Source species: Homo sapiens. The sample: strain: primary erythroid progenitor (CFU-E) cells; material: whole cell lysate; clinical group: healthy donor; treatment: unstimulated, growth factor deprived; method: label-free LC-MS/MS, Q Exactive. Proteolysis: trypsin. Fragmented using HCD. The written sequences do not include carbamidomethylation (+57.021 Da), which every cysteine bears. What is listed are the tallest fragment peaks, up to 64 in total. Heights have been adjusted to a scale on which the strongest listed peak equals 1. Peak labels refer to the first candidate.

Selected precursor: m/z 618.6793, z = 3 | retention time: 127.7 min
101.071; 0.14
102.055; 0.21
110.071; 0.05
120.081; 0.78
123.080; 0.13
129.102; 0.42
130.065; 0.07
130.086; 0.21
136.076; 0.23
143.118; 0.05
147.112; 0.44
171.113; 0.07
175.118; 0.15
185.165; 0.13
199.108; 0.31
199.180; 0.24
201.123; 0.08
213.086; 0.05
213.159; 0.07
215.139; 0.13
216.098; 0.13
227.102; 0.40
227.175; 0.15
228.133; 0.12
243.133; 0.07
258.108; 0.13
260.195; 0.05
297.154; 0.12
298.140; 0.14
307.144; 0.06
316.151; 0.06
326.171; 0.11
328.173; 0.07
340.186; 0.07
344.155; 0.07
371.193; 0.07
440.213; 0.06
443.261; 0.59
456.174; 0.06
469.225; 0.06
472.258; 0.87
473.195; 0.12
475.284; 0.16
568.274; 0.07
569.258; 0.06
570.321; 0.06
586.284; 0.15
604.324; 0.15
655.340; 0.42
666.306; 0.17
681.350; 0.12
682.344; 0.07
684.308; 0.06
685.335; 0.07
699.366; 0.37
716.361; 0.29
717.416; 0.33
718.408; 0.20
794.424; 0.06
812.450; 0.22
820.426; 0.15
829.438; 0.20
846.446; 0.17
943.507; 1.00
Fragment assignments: {"y1 +K": 147.11, "y2 +I": 260.20, "y4 +NT": 475.28, "y5 +E": 604.32, "y6 +L": 717.42, "y7 +E": 846.45, "y8 +P": 943.51, "y8++": 472.26, "b2 +LL": 227.18, "b5 +SQQ": 570.32, "b6 +E": 699.37, "b7 +L": 812.45, "y1-H2O": 129.10, "y1-NH3": 130.09, "y7-NH3": 829.44, "b6-H2O": 681.35, "b6-NH3": 682.34, "a2": 199.18, "internal-VPE": 326.17, "internal-PEL": 340.19, "internal-SQQ": 344.16, "internal-QEL": 371.19, "internal-PELE": 469.23, "internal-SQQE": 473.20, "imm(Q)": 101.07, "imm(E)": 102.06}
Best candidate: LLSQQELVPELENTIK, probability 0.99
PTMs: none | Elemental formula: C82H140N20O28 | Monoisotopic mass: 1853.0146 Da | Error: +0.8 ppm | Explained intensity: 50% | Protein match: GRIP and coiled-coil domain-containing protein 2 (GCC2, Q8IWJ2) | Protein positions: 547-562 | Neutral mass: 1853.016 Da